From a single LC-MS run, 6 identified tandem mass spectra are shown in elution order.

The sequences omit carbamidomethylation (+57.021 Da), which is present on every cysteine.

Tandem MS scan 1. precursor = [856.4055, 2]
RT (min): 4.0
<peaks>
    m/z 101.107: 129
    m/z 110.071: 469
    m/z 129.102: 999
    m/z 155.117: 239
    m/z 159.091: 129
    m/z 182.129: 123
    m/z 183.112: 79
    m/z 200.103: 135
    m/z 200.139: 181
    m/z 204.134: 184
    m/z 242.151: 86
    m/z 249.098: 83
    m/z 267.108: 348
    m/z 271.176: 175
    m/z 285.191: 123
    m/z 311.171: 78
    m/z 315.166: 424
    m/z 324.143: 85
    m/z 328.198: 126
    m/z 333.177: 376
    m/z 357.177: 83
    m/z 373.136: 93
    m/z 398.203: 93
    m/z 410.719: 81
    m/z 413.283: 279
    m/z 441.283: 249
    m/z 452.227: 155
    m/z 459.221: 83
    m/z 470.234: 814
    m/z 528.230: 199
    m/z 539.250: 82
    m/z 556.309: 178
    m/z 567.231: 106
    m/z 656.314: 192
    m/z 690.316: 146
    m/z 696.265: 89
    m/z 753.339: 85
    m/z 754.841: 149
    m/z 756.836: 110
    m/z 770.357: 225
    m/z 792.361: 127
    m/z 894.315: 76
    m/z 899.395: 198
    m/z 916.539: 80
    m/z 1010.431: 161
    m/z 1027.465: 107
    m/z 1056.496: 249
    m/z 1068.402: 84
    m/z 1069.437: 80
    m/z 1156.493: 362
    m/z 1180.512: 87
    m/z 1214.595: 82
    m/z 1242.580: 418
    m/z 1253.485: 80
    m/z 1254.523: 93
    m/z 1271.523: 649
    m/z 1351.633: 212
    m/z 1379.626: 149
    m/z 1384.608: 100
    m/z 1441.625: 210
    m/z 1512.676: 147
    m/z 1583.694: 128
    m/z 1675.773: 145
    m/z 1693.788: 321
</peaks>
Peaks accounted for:
- 101.107: a1
- 110.071: imm. H
- 129.102: y1-H2O
- 159.091: imm. W
- 182.129: b2-H2O
- 183.112: b2-NH3
- 200.103: int. AAG
- 200.139: b2
- 204.134: y2
- 242.151: int. AGI
- 249.098: int. HE-H2O
- 267.108: int. HE
- 271.176: b3
- 311.171: b4-NH3
- 315.166: y3-H2O
- 324.143: int. WH
- 328.198: b4
- 333.177: y3
- 357.177: int. AGID
- 373.136: int. DEQ
- 398.203: b8-H2O^2+
- 441.283: b5
- 452.227: y4-H2O
- 470.234: y4
- 556.309: b6
- 567.231: int. ENWH
- 656.314: y5
- 690.316: b12^2+
- 753.339: y6-NH3
- 754.841: b13^2+
- 756.836: y13^2+
- 770.357: y6
- 792.361: y14^2+
- 899.395: y7
- 1010.431: y8-NH3
- 1027.465: y8
- 1056.496: b10
- 1156.493: y9
- 1242.580: b11
- 1254.523: y10-NH3
- 1271.523: y10
- 1351.633: a12
- 1379.626: b12
- 1384.608: y11
- 1441.625: y12
- 1512.676: y13
- 1583.694: y14
Proposed sequence: KAAGIDEQENWHEGK
Confidence: near certain, 99%
Elemental formula: C73H110N22O26 | Bonds covered: 13 of 14

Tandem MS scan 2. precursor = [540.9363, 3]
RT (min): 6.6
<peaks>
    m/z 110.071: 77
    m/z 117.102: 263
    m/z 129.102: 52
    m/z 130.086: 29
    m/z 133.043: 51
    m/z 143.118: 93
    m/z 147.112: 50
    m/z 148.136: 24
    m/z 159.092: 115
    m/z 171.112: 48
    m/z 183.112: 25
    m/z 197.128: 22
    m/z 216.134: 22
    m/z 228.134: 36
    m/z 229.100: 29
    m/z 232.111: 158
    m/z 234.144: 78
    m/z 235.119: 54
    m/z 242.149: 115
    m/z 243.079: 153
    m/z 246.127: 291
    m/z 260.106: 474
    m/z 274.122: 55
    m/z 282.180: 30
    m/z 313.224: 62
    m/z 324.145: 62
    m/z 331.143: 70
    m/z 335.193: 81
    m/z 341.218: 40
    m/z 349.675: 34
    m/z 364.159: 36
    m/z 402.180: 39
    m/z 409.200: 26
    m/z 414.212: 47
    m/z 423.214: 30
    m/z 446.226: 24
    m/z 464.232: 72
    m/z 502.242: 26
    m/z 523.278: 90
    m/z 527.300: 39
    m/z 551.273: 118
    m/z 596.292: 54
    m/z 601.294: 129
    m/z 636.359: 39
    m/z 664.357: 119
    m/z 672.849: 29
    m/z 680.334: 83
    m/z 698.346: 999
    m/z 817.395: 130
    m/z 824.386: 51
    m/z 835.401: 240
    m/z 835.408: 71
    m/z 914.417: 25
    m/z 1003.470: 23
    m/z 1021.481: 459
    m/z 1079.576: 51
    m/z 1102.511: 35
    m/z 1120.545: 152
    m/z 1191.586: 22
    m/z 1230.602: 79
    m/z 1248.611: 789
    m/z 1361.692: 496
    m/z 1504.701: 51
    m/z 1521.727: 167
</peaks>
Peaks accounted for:
- 110.071: imm. H
- 129.102: y1-H2O
- 130.086: y1-NH3
- 133.043: imm. C(cam)
- 143.118: int. IG-CO
- 147.112: y1
- 159.092: y3-H2O^2+
- 171.112: int. IG
- 216.134: y2-H2O
- 228.134: int. GAV
- 232.111: a2
- 234.144: y2
- 235.119: int. HP
- 242.149: int. IGA
- 246.127: int. CI-CO
- 260.106: b2
- 274.122: int. CI
- 324.145: int. WH
- 331.143: int. CIG
- 335.193: y3
- 341.218: int. IGAV
- 349.675: y6^2+
- 364.159: int. PHE
- 402.180: int. CIGA
- 409.200: y7-H2O^2+
- 414.212: int. GAVW
- 423.214: int. VWH
- 446.226: y4-H2O
- 464.232: y4
- 502.242: y8-H2O^2+
- 596.292: y10^2+
- 601.294: y5
- 680.334: y6-H2O
- 698.346: y6
- 817.395: y7-H2O
- 835.408: y7
- 1003.470: y8-H2O
- 1021.481: y8
- 1120.545: y9
- 1191.586: y10
- 1230.602: y11-H2O
- 1248.611: y11
- 1361.692: y12
- 1504.701: y13-NH3
- 1521.727: y13
Proposed sequence: VCIGAVWHPHETSK
Confidence: near certain, 99%
Elemental formula: C72H109N21O20S | Bonds covered: 13 of 13

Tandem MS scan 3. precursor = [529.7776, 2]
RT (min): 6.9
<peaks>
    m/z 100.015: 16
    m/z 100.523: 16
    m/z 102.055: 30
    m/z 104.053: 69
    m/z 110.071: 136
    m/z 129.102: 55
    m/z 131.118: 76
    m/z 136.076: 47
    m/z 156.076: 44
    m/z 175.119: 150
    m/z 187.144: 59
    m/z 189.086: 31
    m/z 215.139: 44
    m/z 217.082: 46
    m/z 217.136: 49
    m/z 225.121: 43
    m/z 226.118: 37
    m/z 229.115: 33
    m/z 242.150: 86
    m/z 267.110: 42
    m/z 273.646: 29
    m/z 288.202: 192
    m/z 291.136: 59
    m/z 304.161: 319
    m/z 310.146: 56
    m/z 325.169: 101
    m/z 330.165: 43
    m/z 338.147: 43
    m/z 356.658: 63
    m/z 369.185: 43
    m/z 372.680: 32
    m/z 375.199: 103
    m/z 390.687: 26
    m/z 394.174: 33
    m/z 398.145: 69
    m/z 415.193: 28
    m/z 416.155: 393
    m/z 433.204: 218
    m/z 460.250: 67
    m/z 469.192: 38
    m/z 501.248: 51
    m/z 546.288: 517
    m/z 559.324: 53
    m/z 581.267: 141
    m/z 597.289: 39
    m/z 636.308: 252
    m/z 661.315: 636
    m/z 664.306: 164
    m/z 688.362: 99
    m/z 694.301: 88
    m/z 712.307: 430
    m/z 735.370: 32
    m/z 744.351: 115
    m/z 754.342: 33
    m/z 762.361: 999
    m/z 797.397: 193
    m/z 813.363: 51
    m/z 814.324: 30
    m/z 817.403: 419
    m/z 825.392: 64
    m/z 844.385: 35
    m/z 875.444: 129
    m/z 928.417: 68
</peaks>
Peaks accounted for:
- 102.055: imm. E
- 175.119: y1
- 225.121: b2-NH3
- 242.150: b2
- 288.202: y2
- 460.250: y4
- 559.324: y5
- 688.362: y6
- 817.403: y7
Proposed sequence: LQEEVGDLR
Confidence: very likely, 90%
Elemental formula: C44H75N13O17 | Bonds covered: 6 of 8

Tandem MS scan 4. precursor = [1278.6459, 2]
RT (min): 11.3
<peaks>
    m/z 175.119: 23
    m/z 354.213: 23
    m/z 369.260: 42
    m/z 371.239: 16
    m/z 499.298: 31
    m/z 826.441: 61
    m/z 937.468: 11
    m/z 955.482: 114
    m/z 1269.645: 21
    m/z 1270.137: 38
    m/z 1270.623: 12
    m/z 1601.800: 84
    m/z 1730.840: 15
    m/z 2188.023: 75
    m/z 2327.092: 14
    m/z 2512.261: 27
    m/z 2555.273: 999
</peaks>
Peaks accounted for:
- 175.119: y1
- 354.213: y3-NH3
- 369.260: b3
- 371.239: y3
- 499.298: y4
- 826.441: y7
- 937.468: y8-H2O
- 955.482: y8
- 1269.645: parent-H2O^2+
- 1270.137: parent-NH3^2+
- 1601.800: b16
- 1730.840: b17
- 2188.023: y21
- 2327.092: y22-NH3
Proposed sequence: VLRPPGGGSNFSLGFDEPTEQPVR
Confidence: very likely, 90%
Elemental formula: C113H174N32O36 | Bonds covered: 6 of 23

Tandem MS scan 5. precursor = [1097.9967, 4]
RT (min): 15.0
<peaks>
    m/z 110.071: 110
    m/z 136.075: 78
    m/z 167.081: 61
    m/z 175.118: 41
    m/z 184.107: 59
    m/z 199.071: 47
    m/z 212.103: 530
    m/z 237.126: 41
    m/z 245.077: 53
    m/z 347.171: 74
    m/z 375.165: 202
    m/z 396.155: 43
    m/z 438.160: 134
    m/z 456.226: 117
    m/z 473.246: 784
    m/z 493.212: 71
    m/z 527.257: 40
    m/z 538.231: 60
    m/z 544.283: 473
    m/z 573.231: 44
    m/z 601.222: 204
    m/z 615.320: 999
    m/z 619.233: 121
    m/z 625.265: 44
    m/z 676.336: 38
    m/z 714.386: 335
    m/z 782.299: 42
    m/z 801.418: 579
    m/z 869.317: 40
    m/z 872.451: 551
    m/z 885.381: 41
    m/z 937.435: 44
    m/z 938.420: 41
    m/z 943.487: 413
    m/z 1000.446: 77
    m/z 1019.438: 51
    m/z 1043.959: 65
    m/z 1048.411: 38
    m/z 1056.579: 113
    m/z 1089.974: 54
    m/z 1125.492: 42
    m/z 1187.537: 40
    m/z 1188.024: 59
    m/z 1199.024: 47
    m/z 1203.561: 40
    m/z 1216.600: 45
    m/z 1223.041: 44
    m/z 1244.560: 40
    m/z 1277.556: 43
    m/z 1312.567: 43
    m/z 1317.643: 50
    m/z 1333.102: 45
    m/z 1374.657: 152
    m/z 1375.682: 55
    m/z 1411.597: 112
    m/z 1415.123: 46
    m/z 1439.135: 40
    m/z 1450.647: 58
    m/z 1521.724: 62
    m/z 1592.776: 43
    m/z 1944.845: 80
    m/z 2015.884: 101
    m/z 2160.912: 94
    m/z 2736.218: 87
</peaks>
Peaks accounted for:
- 110.071: imm. H
- 136.075: imm. Y
- 175.118: y1
- 184.107: int. PN-CO
- 212.103: int. PN
- 237.126: y5^2+
- 245.077: b2
- 347.171: int. AAFG
- 375.165: int. PNY
- 438.160: b4-H2O
- 456.226: y5-NH3
- 473.246: y5
- 527.257: y6-NH3
- 544.283: y6
- 601.222: b5-H2O
- 615.320: y7
- 619.233: b5
- 714.386: y8
- 782.299: b6
- 801.418: y9
- 869.317: b7
- 872.451: y10
- 943.487: y11
- 1056.579: y12
- 1216.600: y13
- 1317.643: y14
- 1374.657: y15
- 1521.724: y16
- 1592.776: y17
- 2015.884: y37-NH3^2+
Proposed sequence: EDPNYYSYLEMDLQCRDPDIHAAAFGTCLAASVAAPGSGR
Confidence: very likely, 90%
Elemental formula: C188H282N52O64S3 | Bonds covered: 18 of 39

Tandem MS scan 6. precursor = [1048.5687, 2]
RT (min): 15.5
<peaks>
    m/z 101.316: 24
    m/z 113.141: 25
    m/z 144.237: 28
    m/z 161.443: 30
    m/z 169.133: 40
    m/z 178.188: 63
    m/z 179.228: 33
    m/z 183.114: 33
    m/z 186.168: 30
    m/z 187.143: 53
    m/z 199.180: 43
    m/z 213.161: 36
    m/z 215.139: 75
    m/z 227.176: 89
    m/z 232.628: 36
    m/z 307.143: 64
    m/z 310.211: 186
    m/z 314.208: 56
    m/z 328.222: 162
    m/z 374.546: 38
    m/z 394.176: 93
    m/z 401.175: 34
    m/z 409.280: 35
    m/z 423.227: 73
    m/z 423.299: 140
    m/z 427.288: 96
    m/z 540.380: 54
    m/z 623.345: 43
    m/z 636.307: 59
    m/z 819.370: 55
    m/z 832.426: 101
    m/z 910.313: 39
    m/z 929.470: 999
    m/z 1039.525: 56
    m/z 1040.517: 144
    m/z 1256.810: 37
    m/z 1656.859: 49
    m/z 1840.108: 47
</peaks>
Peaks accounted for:
- 187.143: int. LT-CO
- 199.180: a2
- 213.161: int. LV
- 215.139: int. LT
- 227.176: b2
- 307.143: y2
- 310.211: b3-H2O
- 314.208: int. TLV
- 328.222: b3
- 394.176: y3
- 423.227: int. PPVE
- 423.299: b4-H2O
- 540.380: b5
- 623.345: int. PPVELS
- 636.307: y5
- 832.426: y7
- 929.470: y8
- 1039.525: y9-H2O
- 1040.517: y9-NH3
Proposed sequence: LLTLVVDDGIQPPVELSCK
Confidence: very likely, 90%
Elemental formula: C93H158N22O30S | Bonds covered: 8 of 18

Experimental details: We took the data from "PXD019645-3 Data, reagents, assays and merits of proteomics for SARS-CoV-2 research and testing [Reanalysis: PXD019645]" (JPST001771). The sample: material: cells. Cleaved with trypsin. Acquisition was done on Orbitrap Fusion Lumos.